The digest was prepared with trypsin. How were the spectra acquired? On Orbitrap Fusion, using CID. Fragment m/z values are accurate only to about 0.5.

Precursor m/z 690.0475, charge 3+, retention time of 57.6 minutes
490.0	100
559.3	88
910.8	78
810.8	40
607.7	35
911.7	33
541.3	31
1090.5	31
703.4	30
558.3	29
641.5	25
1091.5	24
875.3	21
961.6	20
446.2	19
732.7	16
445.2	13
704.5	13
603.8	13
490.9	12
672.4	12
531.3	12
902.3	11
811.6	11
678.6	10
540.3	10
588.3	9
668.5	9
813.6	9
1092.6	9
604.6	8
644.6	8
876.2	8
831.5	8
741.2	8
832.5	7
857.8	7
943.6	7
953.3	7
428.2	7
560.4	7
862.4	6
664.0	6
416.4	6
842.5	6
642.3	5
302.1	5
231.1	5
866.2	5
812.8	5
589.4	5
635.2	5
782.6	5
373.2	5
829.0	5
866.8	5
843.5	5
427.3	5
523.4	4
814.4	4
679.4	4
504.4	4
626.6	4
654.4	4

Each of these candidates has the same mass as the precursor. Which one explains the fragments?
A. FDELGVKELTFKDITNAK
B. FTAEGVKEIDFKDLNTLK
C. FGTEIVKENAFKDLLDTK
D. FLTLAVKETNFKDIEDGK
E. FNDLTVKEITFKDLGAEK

B - FTAEGVKEIDFKDLNTLK.

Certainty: confident
Peak annotations: 588.3 is y5 | 703.4 is y6 | 831.5 is y7 | 416.4 is y7(2+) | 490.0 is y8(2+) | 668.5 is y11(2+) | 446.2 is y11(3+) | 732.7 is y12(2+) | 810.8 is y14(2+) | 875.3 is y15(2+) | 910.8 is y16(2+) | 607.7 is y16(3+) | 862.4 is b8 | 1090.5 is b10 | 814.4 is y7-17 | 231.1 is b2-18 | 302.1 is b3-18 | 603.8 is y10(2+) or b16(3+) | 641.5 is b17(3+) or y17(3+) | 704.5 is y6+i | 1091.5 is b10+i